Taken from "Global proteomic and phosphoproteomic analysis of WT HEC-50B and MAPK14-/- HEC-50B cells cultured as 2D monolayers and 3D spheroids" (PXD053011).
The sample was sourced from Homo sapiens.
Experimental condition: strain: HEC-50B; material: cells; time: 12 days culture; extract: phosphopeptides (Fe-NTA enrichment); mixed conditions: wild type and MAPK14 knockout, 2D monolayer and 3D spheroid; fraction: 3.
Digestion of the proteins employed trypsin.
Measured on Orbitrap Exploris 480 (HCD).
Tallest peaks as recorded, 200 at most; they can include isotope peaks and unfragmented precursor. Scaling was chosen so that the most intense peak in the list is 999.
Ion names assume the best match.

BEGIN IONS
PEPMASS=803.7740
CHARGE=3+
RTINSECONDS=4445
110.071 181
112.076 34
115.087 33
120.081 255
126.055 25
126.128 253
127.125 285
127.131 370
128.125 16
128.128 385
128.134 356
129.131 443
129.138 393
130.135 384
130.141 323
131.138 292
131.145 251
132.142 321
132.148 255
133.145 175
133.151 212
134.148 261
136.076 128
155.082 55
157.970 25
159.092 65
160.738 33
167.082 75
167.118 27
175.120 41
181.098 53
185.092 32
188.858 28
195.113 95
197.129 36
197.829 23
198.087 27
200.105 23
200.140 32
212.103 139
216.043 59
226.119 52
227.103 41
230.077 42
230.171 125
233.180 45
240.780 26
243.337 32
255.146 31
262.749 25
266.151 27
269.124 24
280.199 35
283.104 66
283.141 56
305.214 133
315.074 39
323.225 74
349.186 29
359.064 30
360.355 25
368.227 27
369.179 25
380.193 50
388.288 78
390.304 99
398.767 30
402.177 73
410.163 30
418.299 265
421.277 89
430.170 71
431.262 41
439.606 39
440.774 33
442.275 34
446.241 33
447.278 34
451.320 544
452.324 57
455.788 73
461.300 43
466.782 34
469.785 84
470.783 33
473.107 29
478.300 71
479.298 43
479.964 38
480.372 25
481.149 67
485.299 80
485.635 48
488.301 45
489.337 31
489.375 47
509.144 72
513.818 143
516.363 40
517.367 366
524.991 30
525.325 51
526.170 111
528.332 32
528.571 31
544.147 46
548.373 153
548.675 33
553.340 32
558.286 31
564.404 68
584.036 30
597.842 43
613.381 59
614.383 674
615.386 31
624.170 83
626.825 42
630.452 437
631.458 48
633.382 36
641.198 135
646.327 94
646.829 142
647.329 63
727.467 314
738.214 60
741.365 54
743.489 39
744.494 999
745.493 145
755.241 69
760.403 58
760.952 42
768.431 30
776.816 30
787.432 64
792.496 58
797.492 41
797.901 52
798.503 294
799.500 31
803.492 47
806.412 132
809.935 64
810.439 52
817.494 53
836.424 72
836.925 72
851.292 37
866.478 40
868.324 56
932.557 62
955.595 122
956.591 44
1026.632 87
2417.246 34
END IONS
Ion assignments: 126.128 is reporter ion, 127.125 is reporter ion, 127.131 is reporter ion, 128.125 is reporter ion, 128.128 is reporter ion, 128.134 is reporter ion, 129.131 is reporter ion, 129.138 is reporter ion, 130.135 is reporter ion, 130.141 is reporter ion, 131.138 is reporter ion, 131.145 is reporter ion, 132.142 is reporter ion, 132.148 is reporter ion, 133.145 is reporter ion, 133.151 is reporter ion, 134.148 is reporter ion, 136.076 is immonium Y, 212.103 is NP internal, 216.043 is immonium Y(ph), 230.077 is DN internal, 283.141 is PNA internal, 305.214 is whole tag, 315.074 is AY[+79.9663] internal, 359.064 is Y[+79.9663]D internal, 390.304 is a1, 418.299 is b1, 451.320 is y1, 452.324 is y1 iso1, 473.107 is Y[+79.9663]DN internal, 489.375 is a2, 517.367 is b2, 526.170 is PNAY[+79.9663] internal, 544.147 is NAY[+79.9663]D internal, 614.383 is y2, 615.386 is y2 iso1, 630.452 is b3, 631.458 is b3 iso1, 641.198 is PNAY[+79.9663]D internal, 727.467 is y3, 744.494 is b4, 745.493 is b4 iso1, 755.241 is PNAY[+79.9663]DN internal, 798.503 is y4, 799.500 is y4 iso1, 955.595 is b6, 956.591 is b6 iso1, 1026.632 is b7
Top hit: [+304.2071]-IVINPNAY[+79.9663]DNLAIYK[+304.2071]
Confidence in the match: 99%
Modified residues: a TMTpro tag on the N-terminus, phosphorylation on Y8 and a TMTpro tag on K15
Calculated monoisotopic mass: 2408.3002 Da
Mass error: -0.0 ppm
Species: Homo sapiens
Measured neutral mass: 2408.300 Da
Peptide ends: one end was not made by the enzyme
Residues whose order the peaks leave open: P5-N6, Y8-L11